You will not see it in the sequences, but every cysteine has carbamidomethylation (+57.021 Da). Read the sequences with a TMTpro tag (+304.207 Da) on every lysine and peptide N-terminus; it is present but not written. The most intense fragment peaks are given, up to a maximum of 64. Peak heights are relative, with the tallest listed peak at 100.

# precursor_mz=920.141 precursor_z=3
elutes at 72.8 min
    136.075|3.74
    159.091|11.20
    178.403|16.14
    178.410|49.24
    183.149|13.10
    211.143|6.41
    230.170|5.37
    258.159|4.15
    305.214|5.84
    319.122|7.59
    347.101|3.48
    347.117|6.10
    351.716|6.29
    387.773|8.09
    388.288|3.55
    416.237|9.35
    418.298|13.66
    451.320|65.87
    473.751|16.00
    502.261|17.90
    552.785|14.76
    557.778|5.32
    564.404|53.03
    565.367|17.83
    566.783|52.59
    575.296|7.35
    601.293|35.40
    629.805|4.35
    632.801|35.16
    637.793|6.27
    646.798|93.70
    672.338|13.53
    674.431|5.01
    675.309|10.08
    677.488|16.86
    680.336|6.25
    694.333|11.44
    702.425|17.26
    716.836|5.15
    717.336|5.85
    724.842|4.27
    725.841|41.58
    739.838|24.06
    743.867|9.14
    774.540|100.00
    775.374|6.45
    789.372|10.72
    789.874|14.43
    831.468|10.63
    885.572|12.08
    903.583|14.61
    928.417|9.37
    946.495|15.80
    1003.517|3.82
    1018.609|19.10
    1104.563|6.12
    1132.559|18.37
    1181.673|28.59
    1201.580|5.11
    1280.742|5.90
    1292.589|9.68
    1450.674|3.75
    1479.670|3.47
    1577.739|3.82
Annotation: 451.320: y(1) +K; 564.404: y(2) +L; 677.488: y(3) +L; 774.540: y(4) +P; 387.773: y(4)++; 903.583: y(5) +E; 1018.609: y(6) +D; 1181.673: y(7) +Y; 1280.742: y(8) +V; 418.298: b(1) +L; 565.367: b(2) +F; 702.425: b(3) +H; 351.716: b(3)++; 831.468: b(4) +E; 416.237: b(4)++; 946.495: b(5) +D; 473.751: b(5)++; 1003.517: b(6) +G; 502.261: b(6)++; 1132.559: b(7) +E; 566.783: b(7)++; 1292.589: b(8) +C; 646.798: b(8)++; 739.838: b(9)++ +W; 1577.739: b(10) +V; 789.372: b(10)++; 928.417: b(12)++ +YD; 885.572: y(5)-H2O; 557.778: b(7)-H2O++; 637.793: b(8)-H2O++; 674.431: a(3); 1104.563: a(7); 183.149: internal PL-CO; 211.143: internal PL; 319.122: internal CW-CO; 347.101: internal GEC; 347.117: internal CW; 136.075: Y immonium; 159.091: W immonium; 305.214: cleaved tag; 789.874: b(10)++ 13C
Ranked matches:
1. LFHEDGECWVYDEPLLK, probability 0.99
Mods: only the fixed ones | Formula: C115[13C]14H190N24[15N]4O36S | Calculated mass: 2757.3969 Da | Intensity explained: 72% | Cleavages seen: 16 of 16 | Source protein: Oxysterol-binding protein-related protein 9 (OSBPL9, Q96SU4) | Protein positions: 713-729 | Taxon: Homo sapiens

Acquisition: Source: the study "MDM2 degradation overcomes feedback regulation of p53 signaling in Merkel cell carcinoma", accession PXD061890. The material is from Homo sapiens. The proteins were cleaved with trypsin. Run on Orbitrap Fusion Lumos, fragmented with HCD.